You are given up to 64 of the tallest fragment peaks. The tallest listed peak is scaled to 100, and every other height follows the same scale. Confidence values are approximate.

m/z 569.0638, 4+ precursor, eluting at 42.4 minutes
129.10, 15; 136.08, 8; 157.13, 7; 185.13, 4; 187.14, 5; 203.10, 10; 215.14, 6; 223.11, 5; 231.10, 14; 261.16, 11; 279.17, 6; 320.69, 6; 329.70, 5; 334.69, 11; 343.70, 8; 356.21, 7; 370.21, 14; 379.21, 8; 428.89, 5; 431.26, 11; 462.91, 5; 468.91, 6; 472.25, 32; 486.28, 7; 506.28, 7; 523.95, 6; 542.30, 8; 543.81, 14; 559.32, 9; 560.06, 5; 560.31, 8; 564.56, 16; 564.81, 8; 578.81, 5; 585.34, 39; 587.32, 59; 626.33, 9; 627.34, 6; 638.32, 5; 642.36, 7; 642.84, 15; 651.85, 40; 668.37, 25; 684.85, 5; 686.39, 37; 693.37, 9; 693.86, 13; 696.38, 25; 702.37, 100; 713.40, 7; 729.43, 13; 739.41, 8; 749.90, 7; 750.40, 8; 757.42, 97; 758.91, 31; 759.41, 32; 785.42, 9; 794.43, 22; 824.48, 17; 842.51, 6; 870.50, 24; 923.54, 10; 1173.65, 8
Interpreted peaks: 702.37 = y12^2, 757.42 = b7, 587.32 = y10^2, 651.85 = y11^2, 585.34 = b5, 686.39 = b6, 759.41 = y13^2 13C, 472.25 = b4, 758.91 = y13^2, 696.38 = y6, 668.37 = b6-H2O, 870.50 = b8, 794.43 = y14^2, 824.48 = y7, 564.56 = parent-H2O^4, 129.10 = y1-H2O, 642.84 = y11-H2O^2, 543.81 = y9^2, 370.21 = b7-H2O^2, 231.10 = int TE, 729.43 = a7, 693.86 = y12-NH3^2, 431.26 = y4, 261.16 = y2, 334.69 = b6-H2O^2, 923.54 = y8, 203.10 = int TE-CO, 559.32 = y5, 693.37 = y12-H2O^2, 785.42 = y14-H2O^2, 379.21 = b7^2, 564.81 = parent-NH3^4, 136.08 = Y immonium, 750.40 = y13-NH3^2, 739.41 = b7-H2O, 343.70 = b6^2, 542.30 = y5-NH3, 506.28 = y13^3, 486.28 = b9^2, 157.13 = int AL-CO, 842.51 = a8, 215.14 = int LT, 578.81 = y10-NH3^2, 187.14 = int LT-CO, 185.13 = int AL
Match: IRSDLTALTESYVKHQGLNK, confident, 99%
Molecular formula: C99H165N29O32
Explained intensity: 88%
Bonds covered: 14 of 19
Measured neutral mass: 2272.226 Da
Residues the ladder does not order: I1-D4, G17-L18, N19-K20

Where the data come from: Sample origin: Homo sapiens. Protease for the digest: trypsin. Fragmented by HCD.